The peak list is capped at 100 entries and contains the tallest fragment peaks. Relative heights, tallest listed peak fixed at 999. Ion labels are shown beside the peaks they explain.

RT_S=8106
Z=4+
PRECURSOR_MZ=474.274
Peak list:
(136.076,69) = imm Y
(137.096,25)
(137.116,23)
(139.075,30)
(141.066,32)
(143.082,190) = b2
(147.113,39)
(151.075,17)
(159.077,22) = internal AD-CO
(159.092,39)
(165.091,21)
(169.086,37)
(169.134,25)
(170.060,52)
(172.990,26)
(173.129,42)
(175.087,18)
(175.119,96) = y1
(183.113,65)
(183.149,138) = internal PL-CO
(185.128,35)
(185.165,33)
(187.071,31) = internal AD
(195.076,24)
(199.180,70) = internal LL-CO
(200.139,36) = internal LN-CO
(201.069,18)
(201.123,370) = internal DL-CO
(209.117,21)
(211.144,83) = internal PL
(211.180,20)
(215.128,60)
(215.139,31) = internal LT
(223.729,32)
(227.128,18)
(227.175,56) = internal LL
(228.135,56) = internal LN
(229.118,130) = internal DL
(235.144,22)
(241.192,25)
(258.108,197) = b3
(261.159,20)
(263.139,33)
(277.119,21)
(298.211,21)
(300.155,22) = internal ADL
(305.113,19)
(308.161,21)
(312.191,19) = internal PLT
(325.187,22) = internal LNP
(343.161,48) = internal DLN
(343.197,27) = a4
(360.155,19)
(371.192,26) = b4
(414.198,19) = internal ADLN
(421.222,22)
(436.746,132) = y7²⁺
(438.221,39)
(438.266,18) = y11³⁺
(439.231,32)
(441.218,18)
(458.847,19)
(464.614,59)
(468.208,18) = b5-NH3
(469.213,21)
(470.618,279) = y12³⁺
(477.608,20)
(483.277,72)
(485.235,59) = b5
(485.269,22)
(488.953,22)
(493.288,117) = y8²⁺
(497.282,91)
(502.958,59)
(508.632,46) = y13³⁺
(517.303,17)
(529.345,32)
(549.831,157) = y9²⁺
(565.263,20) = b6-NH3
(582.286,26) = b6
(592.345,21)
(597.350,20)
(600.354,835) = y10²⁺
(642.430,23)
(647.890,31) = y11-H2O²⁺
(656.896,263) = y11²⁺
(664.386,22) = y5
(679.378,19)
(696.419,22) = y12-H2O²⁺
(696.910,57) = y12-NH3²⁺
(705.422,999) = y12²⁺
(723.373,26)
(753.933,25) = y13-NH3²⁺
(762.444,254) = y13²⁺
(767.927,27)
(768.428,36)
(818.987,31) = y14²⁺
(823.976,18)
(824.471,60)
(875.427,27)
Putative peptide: AADLNPLTLLHAVAYRR
Certainty: confident
Alternatives: -
Mods: none
Formula: C85H140N26O23
Monoisotopic mass: 1893.0585 Da
Backbone bonds with an ion: 11 of 16
From protein: Actin-related protein 8 (Arp8, Q9VX09)
Residues: 50-66
Stretches of unproven order: H11-A12, V13-R16

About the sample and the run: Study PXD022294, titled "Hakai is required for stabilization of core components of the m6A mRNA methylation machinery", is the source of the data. The sample was prepared from Drosophila melanogaster. Sample details: strain: S2R+; material: cells; silac mix: Hakai knockdown (heavy) vs lacZ control knockdown (light), forward. Digestion enzyme: trypsin. Acquired on Q Exactive Plus with HCD.